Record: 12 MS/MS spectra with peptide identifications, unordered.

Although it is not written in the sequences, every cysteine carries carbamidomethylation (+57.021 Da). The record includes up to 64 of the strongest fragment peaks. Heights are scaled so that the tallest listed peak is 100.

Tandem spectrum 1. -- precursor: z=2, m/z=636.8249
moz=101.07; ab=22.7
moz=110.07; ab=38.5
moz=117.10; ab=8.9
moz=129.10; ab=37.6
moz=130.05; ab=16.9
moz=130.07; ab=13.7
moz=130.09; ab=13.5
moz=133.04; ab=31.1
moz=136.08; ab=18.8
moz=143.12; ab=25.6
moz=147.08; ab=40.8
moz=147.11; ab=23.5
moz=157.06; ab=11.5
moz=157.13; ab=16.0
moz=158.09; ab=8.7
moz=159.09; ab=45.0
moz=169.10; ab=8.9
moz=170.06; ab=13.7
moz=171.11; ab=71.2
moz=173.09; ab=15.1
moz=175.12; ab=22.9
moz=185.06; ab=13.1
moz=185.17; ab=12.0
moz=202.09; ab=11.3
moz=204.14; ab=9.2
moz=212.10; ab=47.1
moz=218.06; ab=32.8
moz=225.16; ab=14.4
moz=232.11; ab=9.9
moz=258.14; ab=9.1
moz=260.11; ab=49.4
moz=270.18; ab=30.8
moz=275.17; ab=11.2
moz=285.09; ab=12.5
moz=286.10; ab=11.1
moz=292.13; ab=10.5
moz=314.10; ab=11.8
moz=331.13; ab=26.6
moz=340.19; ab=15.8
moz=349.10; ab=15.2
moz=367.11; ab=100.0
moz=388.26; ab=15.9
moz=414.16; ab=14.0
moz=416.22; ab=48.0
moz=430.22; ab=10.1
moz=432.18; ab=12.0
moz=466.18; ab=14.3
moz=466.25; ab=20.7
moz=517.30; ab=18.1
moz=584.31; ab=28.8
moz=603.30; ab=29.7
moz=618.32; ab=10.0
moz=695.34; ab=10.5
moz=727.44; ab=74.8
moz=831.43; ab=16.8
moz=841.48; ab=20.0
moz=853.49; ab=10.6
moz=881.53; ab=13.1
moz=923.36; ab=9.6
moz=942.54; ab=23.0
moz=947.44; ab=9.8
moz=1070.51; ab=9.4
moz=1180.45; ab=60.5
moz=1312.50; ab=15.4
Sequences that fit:
1. AIQEAAAEVADGK (90%)
Modified residues: none
Chemical formula: C53H89N15O21
Mass error: -0.4 ppm
Protein: Fumarate hydratase class II (fumC, A0ABY3YZL9)
Observed mass: 1271.635 Da
Peak annotations: [(101.07, "imm Q"), (129.10, "y1-H2O"), (130.09, "y1-NH3"), (147.11, "y1"), (157.13, "a2"), (204.14, "y2"), (416.22, "y9++"), (584.31, "b6"), (618.32, "y6"), (831.43, "y9"), (1070.51, "y11-H2O")]

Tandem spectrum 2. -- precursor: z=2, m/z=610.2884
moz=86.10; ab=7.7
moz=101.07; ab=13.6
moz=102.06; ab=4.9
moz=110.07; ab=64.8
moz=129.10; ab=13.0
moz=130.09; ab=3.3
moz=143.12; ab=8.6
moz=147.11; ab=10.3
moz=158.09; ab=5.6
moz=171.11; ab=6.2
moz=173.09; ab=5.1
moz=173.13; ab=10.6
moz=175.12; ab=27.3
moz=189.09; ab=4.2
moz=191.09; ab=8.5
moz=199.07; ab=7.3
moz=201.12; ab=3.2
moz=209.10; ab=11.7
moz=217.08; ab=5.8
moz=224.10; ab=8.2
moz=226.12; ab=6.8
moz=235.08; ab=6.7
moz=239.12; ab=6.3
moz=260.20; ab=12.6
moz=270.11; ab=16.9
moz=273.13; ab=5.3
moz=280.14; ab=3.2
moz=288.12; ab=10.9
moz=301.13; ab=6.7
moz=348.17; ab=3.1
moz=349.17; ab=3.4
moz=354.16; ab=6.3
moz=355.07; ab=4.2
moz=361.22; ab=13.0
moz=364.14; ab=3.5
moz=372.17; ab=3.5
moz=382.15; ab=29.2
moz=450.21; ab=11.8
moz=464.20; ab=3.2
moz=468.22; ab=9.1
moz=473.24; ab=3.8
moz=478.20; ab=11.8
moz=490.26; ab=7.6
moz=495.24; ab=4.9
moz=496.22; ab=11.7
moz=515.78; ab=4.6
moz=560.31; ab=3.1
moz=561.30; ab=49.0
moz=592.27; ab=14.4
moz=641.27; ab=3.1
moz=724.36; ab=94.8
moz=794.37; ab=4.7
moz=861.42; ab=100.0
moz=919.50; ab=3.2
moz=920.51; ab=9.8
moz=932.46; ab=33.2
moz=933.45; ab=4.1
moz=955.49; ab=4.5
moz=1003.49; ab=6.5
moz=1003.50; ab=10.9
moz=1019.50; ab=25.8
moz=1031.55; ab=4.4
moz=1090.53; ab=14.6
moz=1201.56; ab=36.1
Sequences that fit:
1. ESAAHYAESVR (99%)
Modified residues: none
Chemical formula: C51H78N16O19
Mass error: -0.5 ppm
Protein: Peptidase M48 domain-containing protein (SRIMR7_27210, A0ABY3Z8P2)
Observed mass: 1218.562 Da
Peak annotations: [(102.06, "a1"), (110.07, "imm H"), (158.09, "y1-NH3"), (175.12, "y1"), (189.09, "a2"), (199.07, "b2-H2O"), (209.10, "internal-AH"), (217.08, "b2"), (270.11, "b3-H2O"), (273.13, "internal-HY-CO"), (280.14, "internal-AAH"), (288.12, "b3"), (301.13, "internal-HY"), (361.22, "y3"), (372.17, "internal-AHY"), (468.22, "a5"), (473.24, "y4-NH3"), (490.26, "y4"), (496.22, "b5"), (561.30, "y5"), (641.27, "b6-H2O"), (724.36, "y6"), (861.42, "y7"), (932.46, "y8"), (1003.49, "y9"), (1090.53, "y10")]

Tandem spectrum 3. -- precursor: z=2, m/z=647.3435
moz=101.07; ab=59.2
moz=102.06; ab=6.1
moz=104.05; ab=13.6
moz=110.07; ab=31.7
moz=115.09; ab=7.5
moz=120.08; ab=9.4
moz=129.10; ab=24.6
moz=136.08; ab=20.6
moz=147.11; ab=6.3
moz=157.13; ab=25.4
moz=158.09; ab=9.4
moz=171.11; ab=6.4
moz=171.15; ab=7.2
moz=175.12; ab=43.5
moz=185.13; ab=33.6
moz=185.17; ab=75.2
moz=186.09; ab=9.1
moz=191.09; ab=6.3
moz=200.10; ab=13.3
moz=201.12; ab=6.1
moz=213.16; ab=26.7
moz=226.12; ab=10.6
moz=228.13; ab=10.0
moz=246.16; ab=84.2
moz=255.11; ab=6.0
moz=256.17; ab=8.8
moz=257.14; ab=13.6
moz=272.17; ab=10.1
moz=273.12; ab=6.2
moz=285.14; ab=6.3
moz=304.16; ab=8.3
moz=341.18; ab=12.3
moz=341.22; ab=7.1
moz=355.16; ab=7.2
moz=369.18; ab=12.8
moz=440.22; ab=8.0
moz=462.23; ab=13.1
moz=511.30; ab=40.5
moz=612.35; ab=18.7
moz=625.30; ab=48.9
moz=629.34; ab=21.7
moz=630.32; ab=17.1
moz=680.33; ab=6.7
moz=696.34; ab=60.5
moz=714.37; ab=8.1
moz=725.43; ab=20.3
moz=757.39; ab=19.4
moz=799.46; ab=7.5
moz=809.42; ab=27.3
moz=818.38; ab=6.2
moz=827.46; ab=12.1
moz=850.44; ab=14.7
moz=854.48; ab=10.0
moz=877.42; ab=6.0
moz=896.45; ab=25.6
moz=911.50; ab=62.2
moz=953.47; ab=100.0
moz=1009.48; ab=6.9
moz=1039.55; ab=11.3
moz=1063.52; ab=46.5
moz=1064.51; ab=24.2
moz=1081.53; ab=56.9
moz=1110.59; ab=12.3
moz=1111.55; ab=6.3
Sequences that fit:
1. LVQGSLAYTDAR (99%)
Modified residues: none
Chemical formula: C56H92N16O19
Mass error: -0.0 ppm
Protein: Small RNA 2'-O-methyltransferase (SRIMR7_09145, A0ABY3YXG5)
Observed mass: 1292.672 Da
Peak annotations: [(101.07, "imm Q"), (136.08, "imm Y"), (157.13, "internal-LA-CO"), (158.09, "y1-NH3"), (175.12, "y1"), (185.13, "internal-LA"), (185.17, "a2"), (186.09, "internal-QG"), (201.12, "internal-SL"), (213.16, "b2"), (228.13, "internal-VQ"), (246.16, "y2"), (255.11, "internal-QGS-H2O"), (273.12, "internal-QGS"), (341.22, "b3"), (440.22, "y8-NH3++"), (462.23, "y4"), (625.30, "y5"), (696.34, "y6"), (809.42, "y7"), (896.45, "y8"), (953.47, "y9"), (1063.52, "y10-H2O"), (1064.51, "y10-NH3"), (1081.53, "y10")]

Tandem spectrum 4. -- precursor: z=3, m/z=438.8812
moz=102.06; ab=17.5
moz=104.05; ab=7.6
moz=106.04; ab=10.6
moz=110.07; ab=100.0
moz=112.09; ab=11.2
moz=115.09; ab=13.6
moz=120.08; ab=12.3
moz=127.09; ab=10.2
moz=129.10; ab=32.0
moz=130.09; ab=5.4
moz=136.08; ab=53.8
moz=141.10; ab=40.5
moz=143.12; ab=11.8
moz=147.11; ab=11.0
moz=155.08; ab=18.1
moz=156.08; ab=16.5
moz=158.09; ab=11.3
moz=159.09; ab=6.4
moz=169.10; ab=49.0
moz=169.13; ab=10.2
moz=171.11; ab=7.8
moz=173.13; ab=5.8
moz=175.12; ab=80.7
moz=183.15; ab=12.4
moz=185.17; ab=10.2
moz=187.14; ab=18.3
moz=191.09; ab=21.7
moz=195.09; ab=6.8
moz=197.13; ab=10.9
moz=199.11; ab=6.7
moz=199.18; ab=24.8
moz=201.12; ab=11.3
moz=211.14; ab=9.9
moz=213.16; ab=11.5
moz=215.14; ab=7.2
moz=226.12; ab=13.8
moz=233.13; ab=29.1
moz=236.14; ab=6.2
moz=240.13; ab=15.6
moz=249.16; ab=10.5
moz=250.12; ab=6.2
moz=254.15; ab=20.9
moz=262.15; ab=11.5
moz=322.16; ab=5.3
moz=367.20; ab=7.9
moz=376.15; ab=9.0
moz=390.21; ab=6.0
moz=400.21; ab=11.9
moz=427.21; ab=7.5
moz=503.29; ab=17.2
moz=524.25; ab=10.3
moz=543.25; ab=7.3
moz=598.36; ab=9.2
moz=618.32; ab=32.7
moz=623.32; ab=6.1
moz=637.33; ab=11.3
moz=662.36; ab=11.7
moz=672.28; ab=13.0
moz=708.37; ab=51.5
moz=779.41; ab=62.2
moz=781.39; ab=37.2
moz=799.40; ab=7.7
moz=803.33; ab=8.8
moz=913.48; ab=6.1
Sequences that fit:
1. LIGDLMEHCAR (90%)
Modified residues: only the fixed ones
Chemical formula: C54H91N17O17S2
Mass error: -0.2 ppm
Protein: Methylmalonyl-CoA mutase (scpA2, A0ABY3YYR0)
Observed mass: 1313.622 Da
Peak annotations: [(102.06, "imm E"), (104.05, "imm M"), (110.07, "imm H"), (112.09, "imm R-NH3"), (158.09, "y1-NH3"), (175.12, "y1"), (199.18, "a2"), (543.25, "y4"), (672.28, "y5"), (803.33, "y6")]

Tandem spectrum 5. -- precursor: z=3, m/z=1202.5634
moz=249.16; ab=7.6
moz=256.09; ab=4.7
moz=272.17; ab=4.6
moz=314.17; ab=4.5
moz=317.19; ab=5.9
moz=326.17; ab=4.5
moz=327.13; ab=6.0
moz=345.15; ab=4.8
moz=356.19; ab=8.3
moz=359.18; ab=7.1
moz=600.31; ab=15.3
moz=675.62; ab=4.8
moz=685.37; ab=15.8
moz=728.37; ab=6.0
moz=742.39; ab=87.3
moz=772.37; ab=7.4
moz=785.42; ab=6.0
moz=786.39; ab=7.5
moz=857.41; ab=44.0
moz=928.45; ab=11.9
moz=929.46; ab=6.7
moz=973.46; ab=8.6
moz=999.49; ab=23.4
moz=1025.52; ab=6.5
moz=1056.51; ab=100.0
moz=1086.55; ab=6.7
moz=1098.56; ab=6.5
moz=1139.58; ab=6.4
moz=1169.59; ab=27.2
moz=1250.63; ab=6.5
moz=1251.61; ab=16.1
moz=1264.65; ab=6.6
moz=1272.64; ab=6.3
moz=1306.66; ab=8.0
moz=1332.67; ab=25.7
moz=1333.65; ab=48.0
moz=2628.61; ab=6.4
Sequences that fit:
1. MINQIQEDTGADITIEDDGTIYIGAADGPAAEAAR (90%)
Modified residues: none
Chemical formula: C151H241N41O59S
Mass error: -4.3 ppm
Protein: Polyribonucleotide nucleotidyltransferase (pnp, A0ABY3YWZ8)
Observed mass: 3604.668 Da
Peak annotations: [(317.19, "y3"), (356.19, "internal-INQ"), (359.18, "b3"), (600.31, "b5"), (685.37, "y7"), (728.37, "b6"), (742.39, "y8"), (857.41, "b7"), (928.45, "y10"), (999.49, "y11"), (1056.51, "y12"), (1169.59, "y13"), (1332.67, "y14")]

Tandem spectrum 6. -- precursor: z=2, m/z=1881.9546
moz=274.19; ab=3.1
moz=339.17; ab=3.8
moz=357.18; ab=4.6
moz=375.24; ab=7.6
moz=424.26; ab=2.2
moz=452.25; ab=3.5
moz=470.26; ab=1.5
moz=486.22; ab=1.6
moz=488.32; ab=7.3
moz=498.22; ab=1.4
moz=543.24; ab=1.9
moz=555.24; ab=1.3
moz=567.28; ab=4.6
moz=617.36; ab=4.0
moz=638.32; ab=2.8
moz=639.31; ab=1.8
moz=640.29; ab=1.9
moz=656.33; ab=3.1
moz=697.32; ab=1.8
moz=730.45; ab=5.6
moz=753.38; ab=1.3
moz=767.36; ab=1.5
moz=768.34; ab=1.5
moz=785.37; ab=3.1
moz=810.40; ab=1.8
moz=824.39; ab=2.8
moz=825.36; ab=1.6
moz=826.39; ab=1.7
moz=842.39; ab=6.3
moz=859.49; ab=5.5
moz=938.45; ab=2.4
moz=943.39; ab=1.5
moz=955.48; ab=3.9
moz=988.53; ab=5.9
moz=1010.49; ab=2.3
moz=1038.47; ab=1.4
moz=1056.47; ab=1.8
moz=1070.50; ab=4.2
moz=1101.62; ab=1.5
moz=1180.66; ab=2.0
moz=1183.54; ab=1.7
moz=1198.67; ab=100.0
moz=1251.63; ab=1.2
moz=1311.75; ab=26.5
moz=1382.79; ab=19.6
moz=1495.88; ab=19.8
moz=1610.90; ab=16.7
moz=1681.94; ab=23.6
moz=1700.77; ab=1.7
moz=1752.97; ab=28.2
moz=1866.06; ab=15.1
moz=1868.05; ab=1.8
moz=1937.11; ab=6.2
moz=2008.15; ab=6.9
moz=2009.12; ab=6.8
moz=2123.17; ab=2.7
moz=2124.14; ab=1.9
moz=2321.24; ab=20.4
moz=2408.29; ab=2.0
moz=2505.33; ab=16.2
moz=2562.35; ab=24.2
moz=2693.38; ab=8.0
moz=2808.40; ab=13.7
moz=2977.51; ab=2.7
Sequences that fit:
1. ELNIDAEGIDMGPSPTDAALAADLALPIEELELTVR (99%)
Modified residues: none
Chemical formula: C163H268N40O59S
Mass error: +0.7 ppm
Protein: DNA-directed RNA polymerase subunit alpha (rpoA, A0ABY3Z5Y0)
Observed mass: 3761.895 Da
Peak annotations: [(274.19, "y2"), (339.17, "b3-H2O"), (357.18, "b3"), (375.24, "y3"), (452.25, "b4-H2O"), (470.26, "b4"), (488.32, "y4"), (498.22, "internal-PSPTD"), (567.28, "b5-H2O"), (617.36, "y5"), (638.32, "b6-H2O"), (639.31, "b6-NH3"), (656.33, "b6"), (730.45, "y6"), (767.36, "b7-H2O"), (768.34, "b7-NH3"), (785.37, "b7"), (824.39, "b8-H2O"), (825.36, "b8-NH3"), (842.39, "b8"), (859.49, "y7"), (938.45, "b9-NH3"), (955.48, "b9"), (988.53, "y8"), (1070.50, "b10"), (1101.62, "y9"), (1180.66, "y10-H2O"), (1183.54, "b11-H2O"), (1198.67, "y10"), (1311.75, "y11"), (1382.79, "y12"), (1495.88, "y13"), (1610.90, "y14"), (1681.94, "y15"), (1752.97, "y16"), (1866.06, "y17"), (1937.11, "y18"), (2008.15, "y19"), (2123.17, "y20"), (2321.24, "y22"), (2408.29, "y23"), (2505.33, "y24"), (2562.35, "y25"), (2693.38, "y26"), (2808.40, "y27")]

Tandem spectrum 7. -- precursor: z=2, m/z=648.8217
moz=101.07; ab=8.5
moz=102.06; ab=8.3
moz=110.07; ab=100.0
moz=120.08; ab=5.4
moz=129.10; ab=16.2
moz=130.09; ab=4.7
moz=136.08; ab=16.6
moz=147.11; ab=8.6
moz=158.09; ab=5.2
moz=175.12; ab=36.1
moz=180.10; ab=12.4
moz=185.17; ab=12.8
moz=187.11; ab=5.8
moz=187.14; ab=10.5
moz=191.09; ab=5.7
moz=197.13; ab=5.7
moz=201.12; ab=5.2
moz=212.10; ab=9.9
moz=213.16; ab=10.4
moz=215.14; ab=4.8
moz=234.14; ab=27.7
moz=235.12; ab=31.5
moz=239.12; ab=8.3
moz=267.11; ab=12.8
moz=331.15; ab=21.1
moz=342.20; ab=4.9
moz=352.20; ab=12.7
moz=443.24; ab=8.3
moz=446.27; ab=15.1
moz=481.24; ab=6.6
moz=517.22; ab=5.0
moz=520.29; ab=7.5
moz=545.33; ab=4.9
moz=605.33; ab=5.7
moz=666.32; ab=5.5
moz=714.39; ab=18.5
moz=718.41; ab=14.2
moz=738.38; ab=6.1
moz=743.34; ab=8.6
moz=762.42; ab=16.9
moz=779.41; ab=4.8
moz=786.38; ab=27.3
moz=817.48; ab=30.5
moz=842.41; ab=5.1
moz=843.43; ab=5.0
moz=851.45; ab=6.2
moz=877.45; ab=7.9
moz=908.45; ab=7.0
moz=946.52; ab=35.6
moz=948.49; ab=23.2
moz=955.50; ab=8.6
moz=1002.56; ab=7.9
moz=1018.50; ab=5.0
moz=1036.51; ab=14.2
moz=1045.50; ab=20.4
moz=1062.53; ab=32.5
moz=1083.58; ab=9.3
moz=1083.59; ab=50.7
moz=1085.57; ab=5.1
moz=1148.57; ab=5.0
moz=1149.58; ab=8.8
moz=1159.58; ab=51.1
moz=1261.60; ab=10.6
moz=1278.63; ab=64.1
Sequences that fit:
1. HPNADLETLMR (99%)
Modified residues: none
Chemical formula: C54H89N17O18S
Mass error: -0.3 ppm
Protein: DNA topoisomerase (ATP-hydrolyzing) (gyrA1, A0ABY3Z1W3)
Observed mass: 1295.629 Da
Peak annotations: [(102.06, "imm E"), (110.07, "imm H"), (158.09, "y1-NH3"), (175.12, "y1"), (235.12, "b2"), (331.15, "b3-H2O"), (517.22, "b5-H2O"), (520.29, "y4"), (762.42, "y6"), (877.45, "y7"), (948.49, "y8"), (1045.50, "y9-NH3"), (1062.53, "y9"), (1159.58, "y10")]

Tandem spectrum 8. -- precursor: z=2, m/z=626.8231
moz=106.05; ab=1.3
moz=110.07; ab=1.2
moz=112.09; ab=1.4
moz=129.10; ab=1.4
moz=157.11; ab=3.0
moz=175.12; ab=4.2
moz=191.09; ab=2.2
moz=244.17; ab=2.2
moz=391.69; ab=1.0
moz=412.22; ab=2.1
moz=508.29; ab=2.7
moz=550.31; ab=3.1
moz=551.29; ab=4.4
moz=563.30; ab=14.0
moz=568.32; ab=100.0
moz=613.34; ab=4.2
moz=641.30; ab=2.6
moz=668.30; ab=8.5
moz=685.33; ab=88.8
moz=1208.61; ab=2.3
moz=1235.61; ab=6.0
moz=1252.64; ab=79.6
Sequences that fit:
1. RQTPSDPPAAGR (90%)
Modified residues: none
Chemical formula: C51H85N19O18
Mass error: -0.3 ppm
Protein: L-ascorbate-6-phosphate lactonase UlaG (ulaG, A0ABY3YUL4)
Observed mass: 1251.632 Da
Peak annotations: [(112.09, "imm R-NH3"), (157.11, "y1-H2O"), (175.12, "y1"), (391.69, "b7++"), (551.29, "y6-NH3"), (568.32, "y6"), (668.30, "b6-NH3"), (685.33, "b6"), (1252.64, "precursor")]

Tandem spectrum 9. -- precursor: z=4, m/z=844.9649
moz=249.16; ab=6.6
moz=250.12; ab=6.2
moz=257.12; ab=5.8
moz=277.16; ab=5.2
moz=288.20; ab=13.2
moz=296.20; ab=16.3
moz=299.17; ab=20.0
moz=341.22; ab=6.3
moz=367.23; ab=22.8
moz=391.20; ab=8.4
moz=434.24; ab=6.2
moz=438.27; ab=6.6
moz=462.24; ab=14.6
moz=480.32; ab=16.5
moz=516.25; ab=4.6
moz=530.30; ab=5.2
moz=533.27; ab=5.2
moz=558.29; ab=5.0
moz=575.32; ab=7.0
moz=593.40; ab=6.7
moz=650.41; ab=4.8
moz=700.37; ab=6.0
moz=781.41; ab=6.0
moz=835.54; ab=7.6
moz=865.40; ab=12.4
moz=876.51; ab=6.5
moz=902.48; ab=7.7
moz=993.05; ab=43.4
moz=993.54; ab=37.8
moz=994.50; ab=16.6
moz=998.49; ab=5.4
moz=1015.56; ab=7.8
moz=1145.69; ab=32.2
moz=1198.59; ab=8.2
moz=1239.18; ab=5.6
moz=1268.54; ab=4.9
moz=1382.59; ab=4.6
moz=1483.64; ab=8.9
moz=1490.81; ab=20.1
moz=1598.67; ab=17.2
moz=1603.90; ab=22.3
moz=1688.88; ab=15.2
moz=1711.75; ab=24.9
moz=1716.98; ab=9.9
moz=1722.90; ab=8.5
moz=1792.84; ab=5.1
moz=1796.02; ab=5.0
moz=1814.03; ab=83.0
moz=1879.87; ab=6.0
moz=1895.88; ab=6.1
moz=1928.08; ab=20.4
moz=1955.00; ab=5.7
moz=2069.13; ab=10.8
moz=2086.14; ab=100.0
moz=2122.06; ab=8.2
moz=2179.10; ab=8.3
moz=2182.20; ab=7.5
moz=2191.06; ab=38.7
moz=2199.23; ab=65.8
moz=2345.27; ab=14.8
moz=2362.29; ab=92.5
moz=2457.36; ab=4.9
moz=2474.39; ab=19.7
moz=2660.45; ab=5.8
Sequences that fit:
1. ALNYLAAGQIYLTGNPLLTEDLRPEHIKPR (99%)
Modified residues: none
Chemical formula: C153H246N42O44
Mass error: +0.1 ppm
Protein: Probable phosphoketolase (xfp, A0ABY3YVD1)
Observed mass: 3375.830 Da
Peak annotations: [(249.16, "internal-YL-CO"), (257.12, "internal-AGQ"), (277.16, "internal-YL"), (299.17, "b3"), (391.20, "internal-LNY"), (434.24, "a4"), (438.27, "internal-NPLL"), (462.24, "b4"), (558.29, "b5-NH3"), (575.32, "b5"), (650.41, "y5"), (700.37, "b7-NH3"), (876.51, "y7"), (902.48, "b9"), (993.05, "y17++"), (1015.56, "b10"), (1145.69, "y9"), (1490.81, "y12"), (1603.90, "y13"), (1716.98, "y14"), (1796.02, "y15-H2O"), (1814.03, "y15"), (1928.08, "y16"), (2069.13, "y18-NH3"), (2086.14, "y18"), (2182.20, "y19-NH3"), (2199.23, "y19"), (2362.29, "y20"), (2457.36, "y21-H2O"), (2660.45, "y23")]

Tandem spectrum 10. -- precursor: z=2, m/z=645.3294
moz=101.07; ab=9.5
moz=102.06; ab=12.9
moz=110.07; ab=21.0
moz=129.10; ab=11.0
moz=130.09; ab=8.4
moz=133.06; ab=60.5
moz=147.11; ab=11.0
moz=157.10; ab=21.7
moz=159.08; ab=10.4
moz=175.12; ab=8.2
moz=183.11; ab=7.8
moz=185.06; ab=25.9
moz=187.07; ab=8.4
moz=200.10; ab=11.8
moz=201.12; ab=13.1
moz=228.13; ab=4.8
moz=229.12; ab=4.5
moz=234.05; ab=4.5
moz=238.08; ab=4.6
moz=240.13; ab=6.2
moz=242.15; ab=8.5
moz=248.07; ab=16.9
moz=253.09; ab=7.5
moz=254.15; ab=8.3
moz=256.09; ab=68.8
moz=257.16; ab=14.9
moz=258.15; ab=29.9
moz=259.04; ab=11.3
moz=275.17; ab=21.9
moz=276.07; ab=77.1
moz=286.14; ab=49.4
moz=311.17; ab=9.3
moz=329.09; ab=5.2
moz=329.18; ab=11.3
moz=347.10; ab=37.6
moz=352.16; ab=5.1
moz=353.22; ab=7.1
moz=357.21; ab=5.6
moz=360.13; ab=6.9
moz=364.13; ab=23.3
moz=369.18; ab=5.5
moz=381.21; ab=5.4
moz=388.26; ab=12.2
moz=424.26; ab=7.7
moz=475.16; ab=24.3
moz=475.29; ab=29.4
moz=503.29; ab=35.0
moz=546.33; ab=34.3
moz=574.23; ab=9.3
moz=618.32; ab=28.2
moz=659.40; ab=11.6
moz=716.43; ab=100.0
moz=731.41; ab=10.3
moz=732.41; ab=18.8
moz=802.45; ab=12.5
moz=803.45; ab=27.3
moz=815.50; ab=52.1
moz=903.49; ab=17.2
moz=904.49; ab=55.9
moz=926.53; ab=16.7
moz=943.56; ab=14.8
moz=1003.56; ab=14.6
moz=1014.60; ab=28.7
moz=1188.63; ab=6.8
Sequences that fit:
1. DCAQVGIASIQK (99%)
Modified residues: only the fixed ones
Chemical formula: C53H92N16O19S
Mass error: -0.2 ppm
Protein: Bifunctional protein FolD (folD, A0ABY3YZT5)
Observed mass: 1288.644 Da
Peak annotations: [(101.07, "imm Q"), (129.10, "y1-H2O"), (130.09, "y1-NH3"), (147.11, "y1"), (157.10, "internal-VG"), (159.08, "internal-AS"), (183.11, "internal-SI-H2O"), (200.10, "internal-AQ"), (201.12, "internal-SI"), (228.13, "internal-QV"), (242.15, "internal-IQ"), (248.07, "a2"), (257.16, "y2-H2O"), (258.15, "y2-NH3"), (275.17, "y2"), (276.07, "b2"), (311.17, "internal-SIQ-H2O"), (329.09, "b3-H2O"), (329.18, "internal-SIQ"), (347.10, "b3"), (360.13, "internal-CAQ"), (388.26, "y3"), (475.16, "b4"), (475.29, "y4"), (546.33, "y5"), (574.23, "b5"), (716.43, "y7"), (815.50, "y8"), (926.53, "y9-NH3"), (943.56, "y9"), (1014.60, "y10")]

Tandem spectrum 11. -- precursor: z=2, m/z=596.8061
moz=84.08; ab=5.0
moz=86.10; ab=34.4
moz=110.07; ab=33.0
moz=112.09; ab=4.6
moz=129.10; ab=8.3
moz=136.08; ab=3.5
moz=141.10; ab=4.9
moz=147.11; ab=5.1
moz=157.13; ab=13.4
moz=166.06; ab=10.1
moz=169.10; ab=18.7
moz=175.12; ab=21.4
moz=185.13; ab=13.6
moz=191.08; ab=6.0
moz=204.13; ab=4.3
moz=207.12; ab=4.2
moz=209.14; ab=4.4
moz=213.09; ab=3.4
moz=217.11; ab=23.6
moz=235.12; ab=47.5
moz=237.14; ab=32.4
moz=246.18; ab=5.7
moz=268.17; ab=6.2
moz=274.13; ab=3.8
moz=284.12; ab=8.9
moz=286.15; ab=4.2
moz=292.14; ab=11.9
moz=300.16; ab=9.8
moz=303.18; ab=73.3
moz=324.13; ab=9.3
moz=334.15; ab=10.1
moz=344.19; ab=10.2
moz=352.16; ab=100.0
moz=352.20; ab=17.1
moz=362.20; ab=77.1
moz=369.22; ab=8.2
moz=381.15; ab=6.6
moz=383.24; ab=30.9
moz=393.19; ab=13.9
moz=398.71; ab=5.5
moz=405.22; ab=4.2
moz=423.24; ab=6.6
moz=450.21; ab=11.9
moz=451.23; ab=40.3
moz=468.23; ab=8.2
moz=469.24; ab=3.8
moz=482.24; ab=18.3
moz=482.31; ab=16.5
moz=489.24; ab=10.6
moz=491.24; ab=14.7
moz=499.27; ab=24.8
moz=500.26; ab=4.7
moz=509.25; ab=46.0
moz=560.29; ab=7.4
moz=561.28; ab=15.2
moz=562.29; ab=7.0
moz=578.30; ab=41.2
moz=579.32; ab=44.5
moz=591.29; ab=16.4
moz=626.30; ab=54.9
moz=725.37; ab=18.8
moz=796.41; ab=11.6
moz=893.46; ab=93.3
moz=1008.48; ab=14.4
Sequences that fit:
1. LADPAVHADQR (99%)
Modified residues: none
Chemical formula: C50H81N17O17
Mass error: -1.7 ppm
Protein: Peptide chain release factor 1 (prfA, A0ABY3YZS3)
Observed mass: 1191.598 Da
Peak annotations: [(86.10, "imm L/I"), (110.07, "imm H"), (112.09, "imm R-NH3"), (157.13, "a2"), (175.12, "y1"), (185.13, "b2"), (268.17, "internal-PAV"), (284.12, "internal-ADP"), (286.15, "y2-NH3"), (300.16, "b3"), (303.18, "y2"), (324.13, "internal-HAD"), (398.71, "y7++"), (405.22, "internal-PAVH"), (489.24, "y4"), (591.29, "internal-PAVHAD"), (626.30, "y5"), (725.37, "y6"), (796.41, "y7"), (893.46, "y8"), (1008.48, "y9")]

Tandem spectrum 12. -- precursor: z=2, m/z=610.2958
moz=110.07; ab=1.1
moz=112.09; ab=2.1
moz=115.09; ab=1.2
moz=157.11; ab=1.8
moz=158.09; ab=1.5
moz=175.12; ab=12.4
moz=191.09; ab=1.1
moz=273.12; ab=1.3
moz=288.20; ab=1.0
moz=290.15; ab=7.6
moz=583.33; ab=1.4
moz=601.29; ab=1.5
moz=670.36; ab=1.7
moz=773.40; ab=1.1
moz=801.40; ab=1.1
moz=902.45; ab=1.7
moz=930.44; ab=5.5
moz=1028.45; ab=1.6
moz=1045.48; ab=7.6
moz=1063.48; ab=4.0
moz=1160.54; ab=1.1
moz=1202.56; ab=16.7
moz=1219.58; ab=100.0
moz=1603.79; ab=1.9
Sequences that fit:
1. RGQIQSMEDR (99%)
Modified residues: none
Chemical formula: C47H82N18O18S
Mass error: -0.4 ppm
Protein: Elongation factor G (fusA1, A0ABY3Z3I9)
Observed mass: 1218.577 Da
Peak annotations: [(112.09, "imm R-NH3"), (157.11, "y1-H2O"), (158.09, "y1-NH3"), (175.12, "y1"), (273.12, "y2-NH3"), (290.15, "y2"), (583.33, "b5"), (601.29, "precursor-H2O++"), (670.36, "b6"), (801.40, "b7"), (902.45, "a8"), (930.44, "b8"), (1028.45, "b9-NH3"), (1045.48, "b9"), (1063.48, "y9"), (1219.58, "precursor")]

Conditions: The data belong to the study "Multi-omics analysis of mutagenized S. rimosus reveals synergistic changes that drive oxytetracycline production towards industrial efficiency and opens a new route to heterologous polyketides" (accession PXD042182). In terms of species, the sample is from Streptomyces rimosus subsp. rimosus. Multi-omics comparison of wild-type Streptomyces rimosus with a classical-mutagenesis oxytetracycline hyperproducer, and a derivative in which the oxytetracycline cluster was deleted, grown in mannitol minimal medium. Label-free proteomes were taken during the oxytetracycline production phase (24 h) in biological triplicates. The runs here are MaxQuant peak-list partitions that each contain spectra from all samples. The peptides result from digestion with trypsin. Instrument for these spectra: Q Exactive HF. Fragment m/z values are singly charged equivalents where a charge could be assigned, and as recorded otherwise.